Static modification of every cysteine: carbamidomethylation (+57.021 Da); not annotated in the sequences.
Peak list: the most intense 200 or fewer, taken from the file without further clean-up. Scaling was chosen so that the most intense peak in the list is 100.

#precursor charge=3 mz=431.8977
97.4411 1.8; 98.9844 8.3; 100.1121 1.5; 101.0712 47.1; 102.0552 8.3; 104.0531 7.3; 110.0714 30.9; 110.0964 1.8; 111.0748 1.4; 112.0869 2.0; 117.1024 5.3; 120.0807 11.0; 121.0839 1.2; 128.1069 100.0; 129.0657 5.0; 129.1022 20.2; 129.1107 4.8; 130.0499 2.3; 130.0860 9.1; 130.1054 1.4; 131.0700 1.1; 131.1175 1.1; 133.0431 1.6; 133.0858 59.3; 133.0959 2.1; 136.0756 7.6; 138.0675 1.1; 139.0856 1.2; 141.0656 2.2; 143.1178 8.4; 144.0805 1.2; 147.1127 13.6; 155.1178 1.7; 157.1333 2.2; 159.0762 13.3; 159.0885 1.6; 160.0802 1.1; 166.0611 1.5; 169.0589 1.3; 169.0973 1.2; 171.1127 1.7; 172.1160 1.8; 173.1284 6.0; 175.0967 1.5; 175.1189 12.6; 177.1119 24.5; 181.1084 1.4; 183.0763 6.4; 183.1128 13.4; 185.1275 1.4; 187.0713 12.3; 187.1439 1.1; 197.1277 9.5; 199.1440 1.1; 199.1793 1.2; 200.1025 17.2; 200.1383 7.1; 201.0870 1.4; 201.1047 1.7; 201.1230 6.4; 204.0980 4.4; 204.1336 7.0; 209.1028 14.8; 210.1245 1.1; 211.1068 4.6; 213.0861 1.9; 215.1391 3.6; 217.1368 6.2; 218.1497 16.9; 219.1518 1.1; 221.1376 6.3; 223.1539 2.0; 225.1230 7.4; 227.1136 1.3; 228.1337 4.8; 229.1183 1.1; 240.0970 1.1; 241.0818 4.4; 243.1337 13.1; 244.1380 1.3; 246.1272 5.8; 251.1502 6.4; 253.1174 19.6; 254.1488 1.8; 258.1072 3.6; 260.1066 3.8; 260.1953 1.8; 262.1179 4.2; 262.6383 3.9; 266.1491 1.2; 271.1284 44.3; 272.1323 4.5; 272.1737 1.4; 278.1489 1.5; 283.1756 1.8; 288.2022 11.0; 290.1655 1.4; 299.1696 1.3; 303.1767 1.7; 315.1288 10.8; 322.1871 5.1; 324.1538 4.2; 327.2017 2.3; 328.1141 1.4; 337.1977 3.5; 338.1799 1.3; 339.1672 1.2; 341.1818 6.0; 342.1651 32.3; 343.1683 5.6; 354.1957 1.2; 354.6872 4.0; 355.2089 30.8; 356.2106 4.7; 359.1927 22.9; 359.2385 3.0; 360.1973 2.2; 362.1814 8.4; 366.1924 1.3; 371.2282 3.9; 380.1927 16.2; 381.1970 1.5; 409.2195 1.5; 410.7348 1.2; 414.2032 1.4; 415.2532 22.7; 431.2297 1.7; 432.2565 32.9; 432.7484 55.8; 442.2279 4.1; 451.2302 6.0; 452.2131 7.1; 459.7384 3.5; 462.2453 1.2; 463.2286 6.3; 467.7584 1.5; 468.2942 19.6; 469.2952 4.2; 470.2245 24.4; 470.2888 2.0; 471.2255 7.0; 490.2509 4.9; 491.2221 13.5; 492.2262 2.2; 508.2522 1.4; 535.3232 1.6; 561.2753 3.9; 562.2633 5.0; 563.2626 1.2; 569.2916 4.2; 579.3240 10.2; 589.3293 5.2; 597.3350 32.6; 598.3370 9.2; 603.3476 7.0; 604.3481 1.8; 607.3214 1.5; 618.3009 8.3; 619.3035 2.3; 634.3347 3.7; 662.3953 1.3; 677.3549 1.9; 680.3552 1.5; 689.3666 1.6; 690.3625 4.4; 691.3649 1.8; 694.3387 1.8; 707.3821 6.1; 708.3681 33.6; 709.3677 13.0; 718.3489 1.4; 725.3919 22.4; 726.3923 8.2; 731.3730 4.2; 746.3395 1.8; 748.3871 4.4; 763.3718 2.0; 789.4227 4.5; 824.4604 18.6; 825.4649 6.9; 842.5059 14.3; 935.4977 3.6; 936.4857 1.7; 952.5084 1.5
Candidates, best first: {"[+42.0106]-LDAQVQELHAK": "high"}
Modifications: acetylation on the N-terminus
Formula: C56H92N16O19
Precursor mass error: -0.9 ppm
Explained intensity: 57%
Bond coverage: 9 of 10
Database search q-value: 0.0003
Protein match: Myosin-10 (Myh10, Q61879)
Precursor neutral mass: 1292.671 Da
Interpreted peaks:
| m/z | ion |
|---|---|
| 147.1127 | y1 |
| 218.1497 | y2 |
| 355.2089 | y3 |
| 468.2942 | y4 |
| 597.3350 | y5 |
| 299.1696 | y5²⁺ |
| 725.3919 | y6 |
| 824.4604 | y7 |
| 271.1284 | b2 |
| 342.1651 | b3 |
| 470.2245 | b4 |
| 569.2916 | b5 |
| 129.1022 | y1-H2O |
| 130.0860 | y1-NH3 |
| 200.1383 | y2-H2O |
| 201.1230 | y2-NH3 |
| 337.1977 | y3-H2O |
| 338.1799 | y3-NH3 |
| 579.3240 | y5-H2O |
| 290.1655 | y5-H2O²⁺ |
| 707.3821 | y6-H2O |
| 708.3681 | y6-NH3 |
| 354.1957 | y6-H2O²⁺ |
| 354.6872 | y6-NH3²⁺ |
| 935.4977 | y8-NH3 |
| 467.7584 | y8-H2O²⁺ |
| 253.1174 | b2-H2O |
| 324.1538 | b3-H2O |
| 452.2131 | b4-H2O |
| 128.1069 | a1 |
| 243.1337 | a2 |
| 442.2279 | a4 |
| 159.0762 | int. DA-CO |
| 181.1084 | int. HA-CO |
| 187.0713 | int. DA |
| 200.1025 | int. AQ |
| 209.1028 | int. HA |
| 223.1539 | int. LH-CO |
| 228.1337 | int. QV |
| 240.0970 | int. QE-H2O |
| 251.1502 | int. LH |
| 258.1072 | int. QE |
| 315.1288 | int. DAQ |
| 322.1871 | int. LHA |
| 362.1814 | int. ELH-H2O |
| 380.1927 | int. ELH |
| 451.2302 | int. ELHA |
| 508.2522 | int. QELH |
| 101.0712 | immonium Q |
| 102.0552 | immonium E |
| 110.0714 | immonium H |
| 111.0748 | immonium H 13C |
| 129.1107 | a1 13C |
| 160.0802 | int. DA-CO 13C |
| 201.1047 | int. AQ 13C |
| 219.1518 | y2 13C |
| 244.1380 | a2 13C |
| 272.1323 | b2 13C |
| 343.1683 | b3 13C |
| 356.2106 | y3 13C |
| 381.1970 | int. ELH 13C |
| 469.2952 | y4 13C |
| 471.2255 | b4 13C |
| 598.3370 | y5 13C |
| 709.3677 | y6-NH3 13C |
| 726.3923 | y6 13C |
| 825.4649 | y7 13C |

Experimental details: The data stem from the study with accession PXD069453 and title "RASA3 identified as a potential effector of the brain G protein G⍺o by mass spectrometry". Sample origin: Mus musculus. Conditions of this sample: material: whole brain lysate immunoprecipitate; treatment: anti-Gαo IP, GTPγS; dose: 100 µM nucleotide; extract: gel plug in-gel tryptic digest. The peptides come from proteins digested with trypsin. Which instrument? Q Exactive Plus.